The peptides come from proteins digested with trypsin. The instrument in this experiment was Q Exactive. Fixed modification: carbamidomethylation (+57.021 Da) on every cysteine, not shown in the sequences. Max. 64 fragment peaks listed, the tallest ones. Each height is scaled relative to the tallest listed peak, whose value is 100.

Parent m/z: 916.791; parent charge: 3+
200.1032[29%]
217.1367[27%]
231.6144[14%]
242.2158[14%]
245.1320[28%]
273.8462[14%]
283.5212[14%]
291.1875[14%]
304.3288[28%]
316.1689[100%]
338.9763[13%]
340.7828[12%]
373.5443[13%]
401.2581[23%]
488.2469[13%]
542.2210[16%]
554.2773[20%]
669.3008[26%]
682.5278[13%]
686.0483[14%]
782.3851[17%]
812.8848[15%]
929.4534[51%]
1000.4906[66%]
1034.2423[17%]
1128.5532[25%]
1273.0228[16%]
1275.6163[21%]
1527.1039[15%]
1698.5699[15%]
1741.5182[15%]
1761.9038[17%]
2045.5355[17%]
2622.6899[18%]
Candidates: {"IMAIVDPNNTGFVTFQAFLDFMTR": "90%"}
Modified residues: none; Elemental formula: C126H190N30O35S2; Calculated mass: 2747.3451 Da; Matched intensity: 53%; Cleavages seen: 9 of 23; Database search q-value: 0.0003; Measured neutral mass: 2747.351 Da; Order not fixed by the main ion series: I1-M2, I4-T14, F21-R24
Peaks accounted for:
200.1032: internal QA
217.1367: a2
245.1320: b2
316.1689: b3
554.2773: y4
669.3008: y5
782.3851: y6
929.4534: y7
1000.4906: y8
1128.5532: y9
1275.6163: y10